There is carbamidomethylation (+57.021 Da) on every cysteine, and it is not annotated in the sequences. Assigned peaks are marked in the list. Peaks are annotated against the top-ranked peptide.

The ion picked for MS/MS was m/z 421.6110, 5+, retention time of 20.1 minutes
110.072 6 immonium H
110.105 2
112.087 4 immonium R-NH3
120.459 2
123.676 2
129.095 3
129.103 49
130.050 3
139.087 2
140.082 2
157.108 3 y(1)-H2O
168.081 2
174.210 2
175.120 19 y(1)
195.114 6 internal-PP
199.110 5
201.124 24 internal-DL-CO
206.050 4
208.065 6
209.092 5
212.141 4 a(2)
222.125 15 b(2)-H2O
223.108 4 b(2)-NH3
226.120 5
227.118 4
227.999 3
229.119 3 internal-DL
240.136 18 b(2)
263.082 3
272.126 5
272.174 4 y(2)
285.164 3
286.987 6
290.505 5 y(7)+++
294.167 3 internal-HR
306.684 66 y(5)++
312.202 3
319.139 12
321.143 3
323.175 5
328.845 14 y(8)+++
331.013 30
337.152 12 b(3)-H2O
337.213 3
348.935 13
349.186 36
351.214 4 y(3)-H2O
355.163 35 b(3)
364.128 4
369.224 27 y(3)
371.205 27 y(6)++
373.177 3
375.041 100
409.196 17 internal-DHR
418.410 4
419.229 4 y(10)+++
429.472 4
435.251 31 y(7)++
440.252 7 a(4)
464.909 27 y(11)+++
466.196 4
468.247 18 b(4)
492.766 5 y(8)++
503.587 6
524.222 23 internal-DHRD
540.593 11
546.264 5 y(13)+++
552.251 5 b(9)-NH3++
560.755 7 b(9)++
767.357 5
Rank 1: [Gln->pyro-Glu]-QKDLEDHRDDKESRPPR 99%
Modified residues: cyclisation to pyroglutamate on the N-terminus; Monoisotopic mass: 2103.0093 Da; Explained intensity: 55%; Cleavages seen: 12 of 16; Species: Homo sapiens

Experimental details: Species sampled: Homo sapiens. Digestion was done with trypsin. Method used for fragmentation: HCD.